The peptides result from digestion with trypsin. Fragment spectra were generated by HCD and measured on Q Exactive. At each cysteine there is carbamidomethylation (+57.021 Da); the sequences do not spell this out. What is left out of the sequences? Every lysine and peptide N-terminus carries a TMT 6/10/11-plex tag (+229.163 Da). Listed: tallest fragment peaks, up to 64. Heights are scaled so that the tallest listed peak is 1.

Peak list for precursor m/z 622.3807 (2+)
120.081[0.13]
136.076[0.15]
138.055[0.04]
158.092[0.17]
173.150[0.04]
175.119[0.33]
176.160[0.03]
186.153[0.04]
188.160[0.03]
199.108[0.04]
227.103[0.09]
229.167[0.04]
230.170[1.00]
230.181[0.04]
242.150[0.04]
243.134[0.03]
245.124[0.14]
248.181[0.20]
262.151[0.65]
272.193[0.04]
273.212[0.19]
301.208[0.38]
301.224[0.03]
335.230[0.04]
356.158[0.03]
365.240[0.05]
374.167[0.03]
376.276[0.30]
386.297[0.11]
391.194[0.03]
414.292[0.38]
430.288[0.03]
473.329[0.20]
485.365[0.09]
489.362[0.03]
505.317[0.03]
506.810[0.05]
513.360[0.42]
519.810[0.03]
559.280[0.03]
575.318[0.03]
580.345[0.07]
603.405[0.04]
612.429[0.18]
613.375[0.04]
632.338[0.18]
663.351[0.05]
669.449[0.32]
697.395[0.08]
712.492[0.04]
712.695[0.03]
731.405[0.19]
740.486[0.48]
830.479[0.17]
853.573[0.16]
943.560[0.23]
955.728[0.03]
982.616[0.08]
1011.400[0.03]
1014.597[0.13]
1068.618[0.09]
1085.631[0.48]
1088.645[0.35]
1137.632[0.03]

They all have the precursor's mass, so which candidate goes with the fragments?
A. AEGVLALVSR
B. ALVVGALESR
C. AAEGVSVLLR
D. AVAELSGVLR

(B)

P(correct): 0.99
Peak identities: y1-NH3 = 158.092, y1 = 175.119, whole tag = 230.170, int(GAL) = 242.150, int(LE) = 243.134, y2-NH3 = 245.124, y2 = 262.151, a1 = 273.212, b1 = 301.208, y3-NH3 = 374.167, a2 = 386.297, y3 = 391.194, b2 = 414.292, a3 = 485.365, b3 = 513.360, y5 = 575.318, b4 = 612.429, precursor-H2O^2 = 613.375, y6 = 632.338, b5 = 669.449, a6 = 712.492, y7 = 731.405, b6 = 740.486, y8 = 830.479, b7 = 853.573, y9 = 943.560, b8 = 982.616